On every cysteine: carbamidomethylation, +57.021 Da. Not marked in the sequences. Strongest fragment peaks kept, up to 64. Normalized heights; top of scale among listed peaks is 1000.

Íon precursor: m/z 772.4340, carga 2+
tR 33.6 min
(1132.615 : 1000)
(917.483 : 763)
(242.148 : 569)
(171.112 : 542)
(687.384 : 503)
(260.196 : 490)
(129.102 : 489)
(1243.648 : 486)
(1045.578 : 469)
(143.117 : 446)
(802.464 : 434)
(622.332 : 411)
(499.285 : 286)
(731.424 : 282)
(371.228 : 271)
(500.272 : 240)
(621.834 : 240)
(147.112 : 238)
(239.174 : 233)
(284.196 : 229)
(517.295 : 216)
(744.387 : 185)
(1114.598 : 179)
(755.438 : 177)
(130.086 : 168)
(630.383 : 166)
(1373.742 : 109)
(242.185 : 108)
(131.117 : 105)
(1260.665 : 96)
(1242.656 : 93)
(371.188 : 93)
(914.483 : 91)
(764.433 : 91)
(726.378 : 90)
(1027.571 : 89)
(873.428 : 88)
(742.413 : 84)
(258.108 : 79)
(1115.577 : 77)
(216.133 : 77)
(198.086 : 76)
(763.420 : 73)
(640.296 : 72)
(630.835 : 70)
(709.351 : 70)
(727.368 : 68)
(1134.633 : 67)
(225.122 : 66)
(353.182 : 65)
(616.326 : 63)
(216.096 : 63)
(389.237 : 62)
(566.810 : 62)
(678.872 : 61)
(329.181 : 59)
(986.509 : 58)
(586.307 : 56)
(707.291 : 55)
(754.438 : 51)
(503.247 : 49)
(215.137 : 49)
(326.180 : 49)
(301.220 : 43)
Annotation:
147.112: y1 +K
260.196: y2 +L
389.237: y3 +E
517.295: y4 +Q
630.383: y5 +I
731.424: y6 +T
802.464: y7 +A
917.483: y8 +D
1045.578: y9 +K
1132.615: y10 +S
566.810: y10²⁺
1260.665: y11 +Q
630.835: y11²⁺
1373.742: y12 +I
687.384: y12²⁺
171.112: b2 +AV
284.196: b3 +I
499.285: b5 +QS
742.413: b7 +KD
914.483: b9 +AT
1027.571: b10 +I
129.102: y1-H2O
130.086: y1-NH3
242.185: y2-H2O
371.228: y3-H2O
500.272: y4-NH3
1114.598: y10-H2O
1115.577: y10-NH3
1242.656: y11-H2O
1243.648: y11-NH3
621.834: y11-H2O²⁺
622.332: y11-NH3²⁺
678.872: y12-NH3²⁺
143.117: a2
763.420: precursor-H2O²⁺
198.086: int QS-H2O
215.137: int TI
216.096: int QS
216.133: int SK
242.148: int IQ
258.108: int QE
329.181: int IQS
353.182: int IQE-H2O
371.188: int IQE
Ranking:
1. AVIQSKDATIQELK (almost certain, 99%)
Modified residues: none | Molecular formula: C67H118N18O23 | Backbone bonds with an ion: 12 of 13 | Protein match: Tuftelin (TUFT1, Q9NNX1) | Order not shown by the fragments: A1-V2

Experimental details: The sample is from Homo sapiens. Digestion protease: trypsin. Fragmentation was carried out by HCD.